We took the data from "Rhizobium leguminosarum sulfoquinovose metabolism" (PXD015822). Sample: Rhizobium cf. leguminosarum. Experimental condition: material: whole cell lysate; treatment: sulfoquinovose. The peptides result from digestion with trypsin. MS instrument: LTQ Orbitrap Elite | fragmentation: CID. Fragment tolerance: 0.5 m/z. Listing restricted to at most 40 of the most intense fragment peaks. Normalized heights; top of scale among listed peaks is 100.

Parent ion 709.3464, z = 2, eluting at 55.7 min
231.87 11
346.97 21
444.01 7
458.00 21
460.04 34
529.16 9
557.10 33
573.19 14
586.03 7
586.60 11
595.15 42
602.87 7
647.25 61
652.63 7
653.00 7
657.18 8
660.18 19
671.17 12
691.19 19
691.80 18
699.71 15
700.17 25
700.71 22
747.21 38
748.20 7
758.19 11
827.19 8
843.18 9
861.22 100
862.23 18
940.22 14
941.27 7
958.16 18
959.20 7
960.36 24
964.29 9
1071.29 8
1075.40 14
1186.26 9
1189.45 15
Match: DINDVNSSIIDGR
Confidence: high
Formula: C57H96N18O24 | Precursor error: -4.4 ppm | Bond coverage: 10 of 12 | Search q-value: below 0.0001 | Measured neutral mass: 1416.678 Da
Matched peaks: y2 231.87, y3 346.97, y4 460.04, y5 573.19, y6 660.18, y7 747.21, y8 861.22, y9 960.36, y10 1075.40, y11 1189.45, y11(2+) 595.15, b4 458.00, b5 557.10, b6 671.17, b7 758.19, b9 958.16, b10 1071.29, b11 1186.26, y8-18 843.18, y11-18(2+) 586.03, b6-18 653.00, b8-18 827.19, b9-18 940.22, a5 or y10-18(2+) 529.16, prec-18(2+) 700.17, y7+i 748.20, y8+i 862.23, b9+i 959.20